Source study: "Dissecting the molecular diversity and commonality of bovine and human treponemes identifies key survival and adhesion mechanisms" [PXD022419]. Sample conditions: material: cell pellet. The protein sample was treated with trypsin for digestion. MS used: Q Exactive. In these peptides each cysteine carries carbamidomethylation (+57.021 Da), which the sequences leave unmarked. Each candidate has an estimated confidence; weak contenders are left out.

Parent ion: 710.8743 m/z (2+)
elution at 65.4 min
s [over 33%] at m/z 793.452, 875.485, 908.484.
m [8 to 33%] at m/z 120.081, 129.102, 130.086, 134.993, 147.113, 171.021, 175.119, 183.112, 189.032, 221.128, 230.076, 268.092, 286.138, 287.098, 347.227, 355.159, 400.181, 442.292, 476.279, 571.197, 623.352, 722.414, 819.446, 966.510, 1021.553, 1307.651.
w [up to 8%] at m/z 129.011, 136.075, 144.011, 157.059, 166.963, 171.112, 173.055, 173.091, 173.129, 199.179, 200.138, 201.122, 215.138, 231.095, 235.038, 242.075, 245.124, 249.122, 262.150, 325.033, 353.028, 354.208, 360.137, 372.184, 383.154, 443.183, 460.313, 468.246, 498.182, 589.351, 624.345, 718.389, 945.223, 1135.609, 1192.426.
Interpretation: IGDNIDAVFTLSR
Confidence: confident
Theoretical neutral mass: 1419.7358 Da | Mass error: -1.2 ppm | Explained intensity: 55% | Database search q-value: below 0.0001 | Protein: Single-stranded-DNA-specific exonuclease RecJ (HMPREF9195_00541, A0AA87TFT4) | Observed mass: 1419.734 Da | Residues the ladder does not order: T10-L11
Ions assigned: 120.08 immonium F, 171.11 b2, 173.06 int GD, 173.13 int LS-CO, 175.12 y1, 183.11 int LS-H2O, 201.12 int LS, 215.14 int TL, 221.13 int FT-CO, 230.08 int DN, 245.12 y2-NH3, 249.12 int FT, 262.15 y2, 286.14 b3, 287.10 int GDN, 372.18 a4, 383.15 b4-NH3, 400.18 b4, 476.28 y4, 623.35 y5, 722.41 y6, 793.45 y7, 908.48 y8, 1021.55 y9, 1135.61 y10, 1307.65 y12